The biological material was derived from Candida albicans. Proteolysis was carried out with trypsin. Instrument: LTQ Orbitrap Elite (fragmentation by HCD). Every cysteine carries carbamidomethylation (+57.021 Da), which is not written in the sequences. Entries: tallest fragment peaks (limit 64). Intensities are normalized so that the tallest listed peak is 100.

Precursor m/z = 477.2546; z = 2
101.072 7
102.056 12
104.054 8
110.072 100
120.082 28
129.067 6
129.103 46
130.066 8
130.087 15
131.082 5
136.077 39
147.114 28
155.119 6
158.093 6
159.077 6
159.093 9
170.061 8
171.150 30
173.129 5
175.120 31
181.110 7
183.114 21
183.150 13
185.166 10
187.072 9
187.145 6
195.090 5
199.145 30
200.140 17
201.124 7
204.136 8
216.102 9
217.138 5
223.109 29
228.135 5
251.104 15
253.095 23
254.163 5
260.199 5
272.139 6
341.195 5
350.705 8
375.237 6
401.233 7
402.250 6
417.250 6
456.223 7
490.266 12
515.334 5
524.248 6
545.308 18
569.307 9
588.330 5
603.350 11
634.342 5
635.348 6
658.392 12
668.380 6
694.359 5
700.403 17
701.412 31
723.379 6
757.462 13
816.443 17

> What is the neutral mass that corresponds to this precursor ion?
952.495 Da, calculated as (m/z − 1.00728) × 2.

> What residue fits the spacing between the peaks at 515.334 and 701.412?
The observed gap, 186.078, agrees with the residue mass of tryptophan (W), 186.079.

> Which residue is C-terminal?
It is arginine (R).

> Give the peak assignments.
175.120 is y1; 402.250 is y3; 515.334 is y4; 701.412 is y5; 816.443 is y6; 253.095 is b2; 158.093 is y1-NH3; 272.139 is y2-NH3; 110.072 is immonium H; 159.093 is immonium W

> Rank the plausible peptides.
  HDWLINR, high

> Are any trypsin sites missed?
There are none.

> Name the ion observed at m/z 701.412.
The ion observed at m/z 701.412 is y5. It represents the last 5 residues (WLINR), charge 1+.

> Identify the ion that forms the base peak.
Ion: immonium H. m/z: 110.072. Corresponds to the immonium ion of histidine.

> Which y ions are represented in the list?
y1, y3, y4, y5 and y6.